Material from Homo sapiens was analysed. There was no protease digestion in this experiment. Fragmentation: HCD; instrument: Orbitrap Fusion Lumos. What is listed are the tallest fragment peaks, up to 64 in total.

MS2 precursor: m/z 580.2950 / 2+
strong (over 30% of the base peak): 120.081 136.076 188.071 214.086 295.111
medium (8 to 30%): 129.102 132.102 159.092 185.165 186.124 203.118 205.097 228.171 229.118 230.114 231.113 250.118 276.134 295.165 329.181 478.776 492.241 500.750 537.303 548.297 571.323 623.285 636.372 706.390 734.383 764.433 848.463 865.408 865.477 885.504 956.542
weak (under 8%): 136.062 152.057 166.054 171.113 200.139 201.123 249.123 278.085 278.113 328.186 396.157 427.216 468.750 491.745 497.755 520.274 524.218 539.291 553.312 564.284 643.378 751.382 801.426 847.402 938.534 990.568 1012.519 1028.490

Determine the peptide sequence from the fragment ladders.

Precursor record: m/z 580.2950 | charge 2+ | neutral mass 1158.575 Da.

With water plus a proton (19.018) as the starting point, the y ladder from the C-terminus reads:
y1 132.102: +113.084 = L/I
y2 295.165: +163.063 = Y
y4 537.303: +242.138 = a gap that may be E + L/I, or K + N (this step gives no order)
y5 636.372: +99.069 = V
y6 764.433: +128.061 = Q
y7 865.477: +101.044 = T
y8 1012.519: +147.042 = M(+15.99)
Going from the last y ion to the whole peptide (MH+): 147.06 = F

b ladder as read from the N-terminus, with a proton (1.007) as the base:
b2 295.111: +294.104 = a gap that may be F + M(+15.99), or M + Y (this step gives no order)
b3 396.157: +101.046 = T
b4 524.218: +128.061 = Q
b5 623.285: +99.067 = V
b6 751.382: +128.097 = K
b8 1028.490: +277.108 = a gap that may be N + Y (this step gives no order)
What is left from the last b ion to MH+ less water: 113.08 = L/I

The complement of y 295.165 lies 114.04 from b 751.382: N

Result: FM[Oxidation]TQVKNYL, 1158.574 Da (calculated). Telling L from I takes more than these masses.

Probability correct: 0.99
Fragment matches:
Imm-F	120.081
Imm-Y	136.076
b2	295.111
y4	537.303
y7	865.477
y5	636.372
y2	295.165
internal TQV	329.181
y1	132.102
b2-CH4SO	231.113
b5	623.285
y6	764.433
p-CH4SO++	548.297
b7-CH4SO	801.426
b4	524.218
b8	1028.490
b3	396.157
y8-H2O++	497.755
b6	751.382
y8	1012.519
y4-NH3	520.274